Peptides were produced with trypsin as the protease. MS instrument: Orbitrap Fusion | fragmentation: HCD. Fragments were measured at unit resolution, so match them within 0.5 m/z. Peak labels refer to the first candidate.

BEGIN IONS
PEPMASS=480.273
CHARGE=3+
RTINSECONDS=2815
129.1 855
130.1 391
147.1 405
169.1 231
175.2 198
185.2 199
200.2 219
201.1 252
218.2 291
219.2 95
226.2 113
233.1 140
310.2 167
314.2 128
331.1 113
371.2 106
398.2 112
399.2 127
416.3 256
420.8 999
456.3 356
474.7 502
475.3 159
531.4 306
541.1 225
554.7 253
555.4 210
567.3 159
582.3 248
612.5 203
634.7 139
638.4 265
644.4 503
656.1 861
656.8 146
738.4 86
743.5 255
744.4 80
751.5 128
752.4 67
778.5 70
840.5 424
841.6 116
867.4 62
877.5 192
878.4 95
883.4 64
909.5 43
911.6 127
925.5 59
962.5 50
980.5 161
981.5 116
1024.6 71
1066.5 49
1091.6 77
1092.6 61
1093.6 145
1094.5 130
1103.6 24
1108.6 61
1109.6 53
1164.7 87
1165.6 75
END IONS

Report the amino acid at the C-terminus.
Lysine [K].

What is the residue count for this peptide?
It has 12 residues.

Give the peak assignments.
* 147.1 = y1
* 218.2 = y2
* 612.5 = y10^2
* 656.1 = y11^2
* 129.1 = y1-18
* 200.2 = y2-18
* 201.1 = y2-17
* 314.2 = y3-17 or b3-17
* 331.1 = y3 or b3
* 554.7 = y9^2 or b9^2
* 474.7 = precursor-18^3

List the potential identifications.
{"KSDVFRDFLLAK": "99%"}

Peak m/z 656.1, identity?
mz=656.1; ion=y11^2; description=the last 11 residues (SDVFRDFLLAK), charge 2+